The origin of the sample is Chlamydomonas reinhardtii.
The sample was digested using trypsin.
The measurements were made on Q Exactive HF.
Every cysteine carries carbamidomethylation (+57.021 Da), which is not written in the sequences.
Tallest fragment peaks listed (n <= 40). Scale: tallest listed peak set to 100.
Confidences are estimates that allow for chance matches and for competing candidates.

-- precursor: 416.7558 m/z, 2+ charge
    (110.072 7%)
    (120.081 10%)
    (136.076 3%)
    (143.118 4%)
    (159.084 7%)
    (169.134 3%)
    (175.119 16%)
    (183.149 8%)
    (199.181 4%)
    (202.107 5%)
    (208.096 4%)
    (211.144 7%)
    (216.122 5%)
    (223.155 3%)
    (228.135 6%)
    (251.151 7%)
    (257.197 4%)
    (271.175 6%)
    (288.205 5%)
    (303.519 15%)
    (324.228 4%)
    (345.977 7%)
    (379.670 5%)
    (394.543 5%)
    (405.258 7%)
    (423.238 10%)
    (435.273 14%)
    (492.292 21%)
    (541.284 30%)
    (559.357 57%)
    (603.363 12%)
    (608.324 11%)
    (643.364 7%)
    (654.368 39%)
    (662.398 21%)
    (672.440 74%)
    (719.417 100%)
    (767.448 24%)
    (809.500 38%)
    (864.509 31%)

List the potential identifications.
LGGIGFLR
How sure: very high

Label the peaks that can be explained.
immonium F at 120.081 | a2 at 143.118 | y1 at 175.119 | b3 at 228.135 | y2-NH3 at 271.175 | y2 at 288.205 | y3 at 435.273 | y4 at 492.292 | y6 at 662.398 | y7 at 719.417

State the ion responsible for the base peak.
The peak at m/z 719.417 is y7: the last 7 residues (GGIGFLR), charge 1+.

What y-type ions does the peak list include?
y1, y2, y3, y4, y6 and y7.

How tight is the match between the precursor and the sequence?
Theoretical m/z = 416.7556, thus error = +0.4 ppm.

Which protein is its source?
NADH-ubiquinone oxidoreductase chain 4 (ND4, P20113), residues 231 to 238 (not unique: other genes encoding it, 1).